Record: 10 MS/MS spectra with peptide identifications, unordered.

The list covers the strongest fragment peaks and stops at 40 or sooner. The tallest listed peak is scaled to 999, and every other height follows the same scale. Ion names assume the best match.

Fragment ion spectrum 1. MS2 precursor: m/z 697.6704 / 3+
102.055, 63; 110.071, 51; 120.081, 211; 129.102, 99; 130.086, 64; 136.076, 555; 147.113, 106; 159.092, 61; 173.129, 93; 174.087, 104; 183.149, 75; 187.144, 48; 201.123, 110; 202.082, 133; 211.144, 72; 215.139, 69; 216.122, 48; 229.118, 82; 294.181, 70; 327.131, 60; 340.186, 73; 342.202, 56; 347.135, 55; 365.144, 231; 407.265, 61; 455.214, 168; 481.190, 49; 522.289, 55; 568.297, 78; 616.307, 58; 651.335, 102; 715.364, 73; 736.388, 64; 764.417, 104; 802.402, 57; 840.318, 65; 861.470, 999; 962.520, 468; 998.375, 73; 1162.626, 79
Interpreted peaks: y7 = 861.470; immonium Y = 136.076; y8 = 962.520; b3 = 365.144; immonium F = 120.081; internal-PLED = 455.214; b2 = 202.082; internal-SI = 201.123; y1 = 147.113; y6 = 764.417; a2 = 174.087; y5 = 651.335; y1-H2O = 129.102; internal-SI-CO = 173.129; internal-DL = 229.118; y10 = 1162.626; internal-PLEDL = 568.297; internal-PL-CO = 183.149; internal-PLEDLF = 715.364; internal-PLE = 340.186; b10-H2O = 998.375; internal-PL = 211.144; y2 = 294.181; internal-IT = 215.139; b8-H2O = 840.318; y1-NH3 = 130.086; immonium E = 102.055; y3 = 407.265; internal-YY = 327.131; y4 = 522.289; b3-H2O = 347.135; internal-IT-CO = 187.144
Peptide: NSYYGGESASITPLEDLFK - 99%
Chemical formula: C94H139N21O33 | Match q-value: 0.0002 | Neutral mass: 2089.989 Da

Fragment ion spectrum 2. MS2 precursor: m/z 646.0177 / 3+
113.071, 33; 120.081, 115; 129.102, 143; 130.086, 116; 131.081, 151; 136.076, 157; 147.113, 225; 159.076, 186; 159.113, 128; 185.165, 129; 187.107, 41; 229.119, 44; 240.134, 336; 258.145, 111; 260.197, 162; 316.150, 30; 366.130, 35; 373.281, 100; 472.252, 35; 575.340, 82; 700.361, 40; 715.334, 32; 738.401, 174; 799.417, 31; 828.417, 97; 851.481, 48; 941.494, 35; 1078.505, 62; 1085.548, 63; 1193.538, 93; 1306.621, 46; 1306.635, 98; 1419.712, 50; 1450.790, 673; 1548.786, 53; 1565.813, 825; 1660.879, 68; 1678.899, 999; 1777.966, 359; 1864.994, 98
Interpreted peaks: y14 = 1678.899; y13 = 1565.813; y12 = 1450.790; y15 = 1777.966; b3-H2O = 240.134; y1 = 147.113; b2 = 159.076; y6 = 738.401; y2 = 260.197; immonium Y = 136.076; a2 = 131.081; y1-H2O = 129.102; internal-SV-CO = 159.113; y1-NH3 = 130.086; b3 = 258.145; y3 = 373.281; y16 = 1864.994; y5 = 575.340; y14-H2O = 1660.879; b10 = 1085.548; y13-NH3 = 1548.786; y7 = 851.481; internal-ID = 229.119; internal-SV = 187.107; internal-YSD = 366.130; internal-IDSR = 472.252; internal-IDS = 316.150
Peptide: ASVIDSRLDQIYSDLLK - 99%
Chemical formula: C85H142N22O29 | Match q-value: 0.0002 | Neutral mass: 1935.031 Da

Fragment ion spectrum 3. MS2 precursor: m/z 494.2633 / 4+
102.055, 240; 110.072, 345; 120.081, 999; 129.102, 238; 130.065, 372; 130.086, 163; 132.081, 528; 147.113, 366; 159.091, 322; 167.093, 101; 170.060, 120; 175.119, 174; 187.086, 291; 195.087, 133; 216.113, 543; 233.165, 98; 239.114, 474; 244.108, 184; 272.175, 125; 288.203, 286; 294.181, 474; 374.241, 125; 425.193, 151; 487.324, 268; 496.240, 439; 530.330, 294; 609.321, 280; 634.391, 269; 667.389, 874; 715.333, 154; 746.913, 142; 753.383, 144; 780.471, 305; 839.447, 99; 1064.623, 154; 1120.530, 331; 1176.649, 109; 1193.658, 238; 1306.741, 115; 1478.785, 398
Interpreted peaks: y5 = 667.389; a2 = 216.113; immonium H = 110.072; immonium W = 159.091; y6 = 780.471; y4 = 530.330; y2 = 288.203; immonium E = 102.055; y10 = 1193.658; b2 = 244.108; y1 = 175.119; y9 = 1064.623; internal-WTH = 425.193; y12^2 = 746.913; y11 = 1306.741; y10-NH3 = 1176.649
Peptide: GWTHWLEGNILHLELR - 99%
Chemical formula: C92H136N26O23 | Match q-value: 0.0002 | Neutral mass: 1973.024 Da

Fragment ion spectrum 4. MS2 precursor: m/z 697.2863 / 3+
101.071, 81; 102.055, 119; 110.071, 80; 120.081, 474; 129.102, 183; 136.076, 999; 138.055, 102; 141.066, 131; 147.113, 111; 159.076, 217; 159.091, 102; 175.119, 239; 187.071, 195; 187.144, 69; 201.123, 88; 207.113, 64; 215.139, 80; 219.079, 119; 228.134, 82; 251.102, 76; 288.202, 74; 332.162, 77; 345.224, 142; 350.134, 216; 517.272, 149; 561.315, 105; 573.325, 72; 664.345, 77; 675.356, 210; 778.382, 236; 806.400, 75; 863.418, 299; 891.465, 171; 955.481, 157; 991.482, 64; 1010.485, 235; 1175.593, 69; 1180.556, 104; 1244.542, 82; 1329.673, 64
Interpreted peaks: immonium Y = 136.076; immonium F = 120.081; y7 = 863.418; y1 = 175.119; y8 = 1010.485; a2 = 159.076; b3 = 350.134; y5 = 675.356; b2 = 187.071; immonium E = 102.055; y4 = 561.315; y10-CH4SO = 1180.556; immonium W = 159.091; y6 = 806.400; y2 = 288.202
Peptide: GEYADYM[Oxidation]SM[Oxidation]FGMNSWIR - 99%
Chemical formula: C91H128N22O29S3 | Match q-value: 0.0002 | Neutral mass: 2088.837 Da

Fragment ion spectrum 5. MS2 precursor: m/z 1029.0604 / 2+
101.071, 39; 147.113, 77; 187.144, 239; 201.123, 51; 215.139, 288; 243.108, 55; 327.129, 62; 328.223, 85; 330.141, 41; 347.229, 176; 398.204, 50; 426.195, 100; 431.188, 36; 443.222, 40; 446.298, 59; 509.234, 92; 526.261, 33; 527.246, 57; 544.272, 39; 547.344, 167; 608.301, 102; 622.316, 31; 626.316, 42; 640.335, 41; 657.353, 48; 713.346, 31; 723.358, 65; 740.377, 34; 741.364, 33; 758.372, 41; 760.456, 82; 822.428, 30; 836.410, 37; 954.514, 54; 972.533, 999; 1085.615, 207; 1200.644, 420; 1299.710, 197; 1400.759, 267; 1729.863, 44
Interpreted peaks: y9 = 972.533; y11 = 1200.644; b2 = 215.139; y13 = 1400.759; a2 = 187.144; y10 = 1085.615; y12 = 1299.710; y3 = 347.229; y5 = 547.344; internal-PDNV = 426.195; b3 = 328.223; y7 = 760.456; y1 = 147.113; internal-PDN = 327.129; y4 = 446.298; internal-PDNVT = 527.246; internal-NQ = 243.108; y9-H2O = 954.514; internal-LS = 201.123; b6 = 657.353; internal-PDNVTV = 626.316; internal-SNQ = 330.141; b6-NH3 = 640.335; internal-LSNQ = 443.222; immonium Q = 101.071; internal-SNQT = 431.188
Peptide: TILSNQTVDIPDNVTVSLK - 99%
Chemical formula: C89H153N23O32 | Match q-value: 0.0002 | Neutral mass: 2056.106 Da

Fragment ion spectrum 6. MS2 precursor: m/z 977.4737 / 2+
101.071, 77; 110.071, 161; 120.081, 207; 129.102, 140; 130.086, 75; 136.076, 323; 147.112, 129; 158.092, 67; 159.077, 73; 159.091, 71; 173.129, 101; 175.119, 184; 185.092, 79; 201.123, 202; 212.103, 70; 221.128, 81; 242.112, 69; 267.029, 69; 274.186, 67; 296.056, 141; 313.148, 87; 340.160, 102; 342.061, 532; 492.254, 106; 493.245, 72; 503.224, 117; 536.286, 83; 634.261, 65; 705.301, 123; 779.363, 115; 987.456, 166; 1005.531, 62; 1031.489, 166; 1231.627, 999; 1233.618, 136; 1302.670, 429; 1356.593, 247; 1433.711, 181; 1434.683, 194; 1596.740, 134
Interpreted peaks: y10 = 1231.627; y11 = 1302.670; immonium Y = 136.076; y1 = 175.119; y12 = 1433.711; b8-H2O = 705.301; b6-H2O = 503.224; y6 = 779.363; b5-H2O = 340.160; y4 = 536.286; a2 = 101.071; internal-GT = 159.077; b3-H2O = 212.103; y1-NH3 = 158.092; b7-H2O = 634.261; y8 = 1005.531
Peptide: AGTGAYMAPEILNETPYR - 90%
Chemical formula: C86H132N22O28S | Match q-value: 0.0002 | Neutral mass: 1952.933 Da

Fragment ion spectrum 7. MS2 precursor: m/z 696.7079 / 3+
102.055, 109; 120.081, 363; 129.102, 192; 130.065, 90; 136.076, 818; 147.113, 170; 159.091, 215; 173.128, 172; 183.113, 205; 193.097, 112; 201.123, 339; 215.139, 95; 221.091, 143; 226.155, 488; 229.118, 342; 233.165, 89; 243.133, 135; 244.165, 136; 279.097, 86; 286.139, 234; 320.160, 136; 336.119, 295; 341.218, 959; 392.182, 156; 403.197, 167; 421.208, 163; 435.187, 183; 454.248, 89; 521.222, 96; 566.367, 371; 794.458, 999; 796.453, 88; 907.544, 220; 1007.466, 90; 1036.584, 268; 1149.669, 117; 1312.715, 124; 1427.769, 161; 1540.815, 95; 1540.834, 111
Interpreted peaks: y7 = 794.458; y3 = 341.218; immonium Y = 136.076; y2-H2O = 226.155; y5 = 566.367; b2 = 229.118; a2 = 201.123; internal-DGY = 336.119; y9 = 1036.584; b3 = 286.139; y8 = 907.544; y1-H2O = 129.102; internal-DGYV = 435.187; y1 = 147.113; y12 = 1427.769; internal-IDY = 392.182; internal-GY = 221.091; y2 = 244.165; internal-GYV = 320.160; internal-LE = 243.133; y10 = 1149.669; internal-GY-CO = 193.097; y13 = 1540.834; immonium E = 102.055; internal-DYLE = 521.222; internal-LE-CO = 215.139; internal-PMPK = 454.248; internal-DY = 279.097
Peptide: IDGYVIDYLELPMPKPPK - 99%
Chemical formula: C99H154N20O27S | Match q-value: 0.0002 | Neutral mass: 2087.102 Da

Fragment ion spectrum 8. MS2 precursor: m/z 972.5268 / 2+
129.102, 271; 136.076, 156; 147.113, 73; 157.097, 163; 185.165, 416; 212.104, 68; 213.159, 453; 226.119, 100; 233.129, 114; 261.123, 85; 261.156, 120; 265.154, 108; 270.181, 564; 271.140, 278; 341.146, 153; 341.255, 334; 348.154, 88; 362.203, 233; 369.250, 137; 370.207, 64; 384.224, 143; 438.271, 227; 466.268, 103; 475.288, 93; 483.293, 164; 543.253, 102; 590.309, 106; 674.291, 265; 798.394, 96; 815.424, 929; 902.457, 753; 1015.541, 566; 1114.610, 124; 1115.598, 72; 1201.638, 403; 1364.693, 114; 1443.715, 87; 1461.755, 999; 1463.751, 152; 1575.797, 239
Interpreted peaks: y13 = 1461.755; y7 = 815.424; y8 = 902.457; y9 = 1015.541; b3 = 270.181; b2 = 213.159; a2 = 185.165; y11 = 1201.638; a4 = 341.255; internal-GVN = 271.140; y1-H2O = 129.102; y14 = 1575.797; y3 = 362.203; b5 = 483.293; internal-VG = 157.097; immonium Y = 136.076; internal-PQD = 341.146; b4 = 369.250; y10 = 1114.610; y2 = 261.156; y12 = 1364.693; internal-PY-CO = 233.129; y5 = 590.309; b5-NH3 = 466.268; internal-PQ = 226.119; y7-NH3 = 798.394; y4 = 475.288; internal-PYS = 348.154; internal-PY = 261.123; y1 = 147.113; internal-NP = 212.104; internal-VGVN = 370.207
Peptide: LVGVNPYSVLSPQDITNK - 99%
Chemical formula: C87H142N22O28 | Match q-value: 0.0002 | Neutral mass: 1943.039 Da

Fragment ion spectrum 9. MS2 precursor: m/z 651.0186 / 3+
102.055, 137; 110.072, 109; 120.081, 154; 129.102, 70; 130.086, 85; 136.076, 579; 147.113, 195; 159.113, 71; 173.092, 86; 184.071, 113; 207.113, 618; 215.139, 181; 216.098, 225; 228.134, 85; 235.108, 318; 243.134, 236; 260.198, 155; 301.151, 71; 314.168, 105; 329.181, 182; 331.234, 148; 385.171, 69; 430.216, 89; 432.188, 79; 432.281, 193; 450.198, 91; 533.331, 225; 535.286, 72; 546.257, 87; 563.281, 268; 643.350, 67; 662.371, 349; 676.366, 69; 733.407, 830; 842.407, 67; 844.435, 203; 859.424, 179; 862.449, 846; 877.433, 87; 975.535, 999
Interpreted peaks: y9 = 975.535; y8 = 862.449; y7 = 733.407; a2 = 207.113; immonium Y = 136.076; y6 = 662.371; b2 = 235.108; b5 = 563.281; internal-LE = 243.134; internal-TN = 216.098; y5 = 533.331; y8-H2O = 844.435; y1 = 147.113; y4 = 432.281; internal-TNI = 329.181; internal-LE-CO = 215.139; b8-H2O = 859.424; y2 = 260.198; y3 = 331.234; immonium E = 102.055; internal-LEA = 314.168; b4 = 450.198; b5-NH3 = 546.257; b8 = 877.433; internal-TA = 173.092; y1-NH3 = 130.086; internal-NI = 228.134; b4-H2O = 432.188; a5 = 535.286; internal-NSV = 301.151; y1-H2O = 129.102; b6 = 676.366
Peptide: AYTNIINSVLEAETTALK - 99%
Chemical formula: C86H143N21O30 | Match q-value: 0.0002 | Neutral mass: 1950.034 Da

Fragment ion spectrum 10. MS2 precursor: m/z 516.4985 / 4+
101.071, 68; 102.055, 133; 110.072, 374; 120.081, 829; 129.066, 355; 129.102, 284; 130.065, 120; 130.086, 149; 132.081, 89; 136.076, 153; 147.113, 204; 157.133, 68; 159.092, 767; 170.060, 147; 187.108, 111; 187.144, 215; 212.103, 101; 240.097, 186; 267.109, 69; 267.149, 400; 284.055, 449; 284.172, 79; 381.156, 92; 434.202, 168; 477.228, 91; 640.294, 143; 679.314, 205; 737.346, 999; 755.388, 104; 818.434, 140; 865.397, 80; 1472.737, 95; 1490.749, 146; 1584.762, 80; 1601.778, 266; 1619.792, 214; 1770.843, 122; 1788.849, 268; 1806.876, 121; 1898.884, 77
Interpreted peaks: immonium W = 159.092; immonium H = 110.072; y1-H2O = 129.102; y13-NH3 = 1788.849; y12-H2O = 1601.778; y12 = 1619.792; y5 = 679.314; y1 = 147.113; b2-H2O = 240.097; y1-NH3 = 130.086; y11 = 1490.749; a1 = 102.055; y11-H2O = 1472.737; b7-H2O^2 = 477.228; y6 = 865.397; y2 = 284.172; internal-HE = 267.109; immonium Q = 101.071
Peptide: EQWEERIQVWHEEHK - 90%
Chemical formula: C92H131N27O28 | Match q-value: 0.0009 | Neutral mass: 2061.965 Da

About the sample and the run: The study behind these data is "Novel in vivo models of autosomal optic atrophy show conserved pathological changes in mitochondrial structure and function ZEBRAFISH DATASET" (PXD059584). Origin (species): Danio rerio. The sample: material: larval heads. For digestion, trypsin was used. Instrument | Q Exactive. Multiply charged fragments may be listed at their singly charged m/z, since the data were charge-deconvoluted.